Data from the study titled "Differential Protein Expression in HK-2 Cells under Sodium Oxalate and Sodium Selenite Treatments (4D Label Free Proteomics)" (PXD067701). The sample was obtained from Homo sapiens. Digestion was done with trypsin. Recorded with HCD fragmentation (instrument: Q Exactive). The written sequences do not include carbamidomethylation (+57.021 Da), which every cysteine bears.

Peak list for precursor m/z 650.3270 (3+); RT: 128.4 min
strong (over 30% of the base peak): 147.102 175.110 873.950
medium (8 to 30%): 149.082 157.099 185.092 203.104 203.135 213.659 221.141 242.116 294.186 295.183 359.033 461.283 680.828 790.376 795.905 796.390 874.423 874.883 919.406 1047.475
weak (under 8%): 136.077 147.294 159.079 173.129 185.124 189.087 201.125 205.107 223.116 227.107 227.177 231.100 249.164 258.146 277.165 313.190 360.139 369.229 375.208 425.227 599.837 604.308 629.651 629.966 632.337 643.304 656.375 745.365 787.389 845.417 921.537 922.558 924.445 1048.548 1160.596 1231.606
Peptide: TTGVTEEALKEFSMMFK, 99%
Formula: C86H137N19O28S2 | Monoisotopic mass: 1947.9322 Da | Precursor error: +13.8 ppm | Matched intensity: 26% | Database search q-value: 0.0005 | From protein: Spectrin alpha chain, non-erythrocytic 1 (SPTAN1, Q13813) | Position in protein: 2317-2333 | Organism: Homo sapiens | Neutral mass: 1947.959 Da | Specificity: one end was not made by the enzyme | Residues the ladder does not order: V4-T5, L9-K10, S13-M14, F16-K17
What each peak is: 175.110 = a2, 203.104 = b2, 294.186 = y2, 242.116 = b3-H2O, 919.406 = y7, 185.092 = b2-H2O, 790.376 = y6, 680.828 = y11^2, 845.417 = y14^2, 1231.606 = y10, 643.304 = y5, 1160.596 = y9, 425.227 = y3, 924.445 = y16^2, 745.365 = y12^2, 258.146 = internal TGV